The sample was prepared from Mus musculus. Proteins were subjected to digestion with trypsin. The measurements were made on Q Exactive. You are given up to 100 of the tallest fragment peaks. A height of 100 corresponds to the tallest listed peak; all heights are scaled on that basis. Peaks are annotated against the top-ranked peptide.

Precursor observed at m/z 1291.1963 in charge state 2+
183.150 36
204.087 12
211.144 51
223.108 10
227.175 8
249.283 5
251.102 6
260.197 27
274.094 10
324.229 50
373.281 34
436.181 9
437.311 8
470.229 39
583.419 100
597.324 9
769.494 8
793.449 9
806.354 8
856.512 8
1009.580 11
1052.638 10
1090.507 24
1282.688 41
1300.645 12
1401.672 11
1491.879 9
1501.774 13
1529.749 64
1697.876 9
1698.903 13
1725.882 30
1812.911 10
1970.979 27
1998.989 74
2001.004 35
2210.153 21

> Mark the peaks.
583.419 is y5, 1998.989 is b18, 1529.749 is b13, 211.144 is int PL, 324.229 is int PLL, 1282.688 is precursor-17(2+), 470.229 is int PVSGE, 183.150 is int PL-28, 373.281 is y3, 1725.882 is b15, 1970.979 is a18, 260.197 is y2, 1090.507 is b9, 1300.645 is b11, 1401.672 is b12, 1009.580 is y18(2+), 1812.911 is b16, 223.108 is a2, 1052.638 is y10, 1697.876 is a15, 436.181 is b4, 1491.879 is y14, 437.311 is int PLLL, 227.175 is int LL, 769.494 is y7, 856.512 is y8, 806.354 is b7, 251.102 is b2

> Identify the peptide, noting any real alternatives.
SYNAQNQQRPLTQPVSGEPLLLK
Confidence: very strong

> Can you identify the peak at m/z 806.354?
The ion at m/z 806.354 is b7, corresponding to the first 7 residues (SYNAQNQ), charge 1+.

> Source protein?
Cell surface A33 antigen (Gpa33, Q9JKA5), residues 177 to 199.